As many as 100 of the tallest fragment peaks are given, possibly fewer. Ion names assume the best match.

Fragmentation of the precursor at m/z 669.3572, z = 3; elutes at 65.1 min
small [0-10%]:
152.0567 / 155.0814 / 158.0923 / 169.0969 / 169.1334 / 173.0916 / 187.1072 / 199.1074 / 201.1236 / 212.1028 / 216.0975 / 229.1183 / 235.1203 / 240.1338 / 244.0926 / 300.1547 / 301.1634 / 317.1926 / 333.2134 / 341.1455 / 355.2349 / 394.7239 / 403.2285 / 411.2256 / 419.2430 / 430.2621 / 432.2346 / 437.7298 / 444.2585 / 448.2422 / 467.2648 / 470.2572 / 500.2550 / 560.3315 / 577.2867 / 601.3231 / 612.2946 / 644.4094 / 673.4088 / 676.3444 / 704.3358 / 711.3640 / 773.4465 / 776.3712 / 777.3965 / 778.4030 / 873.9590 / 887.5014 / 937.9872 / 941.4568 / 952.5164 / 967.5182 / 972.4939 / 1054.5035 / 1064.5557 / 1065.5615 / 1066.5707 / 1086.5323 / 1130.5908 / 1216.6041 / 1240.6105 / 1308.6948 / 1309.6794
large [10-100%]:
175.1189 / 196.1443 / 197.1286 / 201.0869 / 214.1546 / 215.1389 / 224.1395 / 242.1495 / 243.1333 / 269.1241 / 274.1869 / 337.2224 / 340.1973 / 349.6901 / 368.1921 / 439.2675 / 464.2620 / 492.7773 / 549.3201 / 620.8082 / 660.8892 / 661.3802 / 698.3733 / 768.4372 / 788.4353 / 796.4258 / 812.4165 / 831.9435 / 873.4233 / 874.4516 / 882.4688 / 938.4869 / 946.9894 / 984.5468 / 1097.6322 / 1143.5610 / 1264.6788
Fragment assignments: 175.1189: y1+ +R, 317.1926: y3+ +AA, 464.2620: y4+ +F, 601.3231: y5+ +H, 301.1634: y5++, 698.3733: y6+ +P, 349.6901: y6++, 812.4165: y7+ +N, 941.4568: y8+ +E, 1264.6788: y11+ +PLI, 796.4258: y14++ +NGR, 831.9435: y15++ +A, 882.4688: y16++ +T, 946.9894: y17++ +E, 243.1333: b2+ +IE, 952.5164: b9+, 1308.6948: b12+ +IEN, 158.0923: y1-NH3+, 873.9590: y16-NH3++, 937.9872: y17-H2O++, 215.1389: a2+, 341.1455: internal ENP, 470.2572: internal LIEN
Best hit: IETANGRPLIENPHFAAR
Assignment confidence: 0.99
Mods: none
Molecular formula: C88H140N28O26
Precursor mass error: +0.2 ppm
Species: Ruegeria pomeroyi
Neutral mass: 2005.050 Da
Order not shown by the fragments: N5-R7, P8-L9
Probably co-isolated: VPGNVPNQDMLR (2+, m/z 670.34): 197.1286: b2+, 368.1921: b4+, 419.2430: y3+, 776.3712: y6+, 873.4233: y7+, 972.4939: y8+, 1086.5323: y9+, 1143.5610: y10+, 1240.6105: y11+

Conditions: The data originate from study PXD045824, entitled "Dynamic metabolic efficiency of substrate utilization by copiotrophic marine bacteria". Species in the dataset: Alteromonas macleodii and Ruegeria pomeroyi DSS-3. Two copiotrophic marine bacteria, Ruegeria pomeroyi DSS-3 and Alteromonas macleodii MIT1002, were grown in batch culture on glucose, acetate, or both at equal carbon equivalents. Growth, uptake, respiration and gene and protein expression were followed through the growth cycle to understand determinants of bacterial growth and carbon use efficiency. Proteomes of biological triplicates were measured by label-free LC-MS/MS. The sample: strain: DSS-3; material: cells; medium: glucose + acetate. The protein sample was treated with trypsin for digestion. Tandem mass spectra were obtained on Orbitrap Fusion.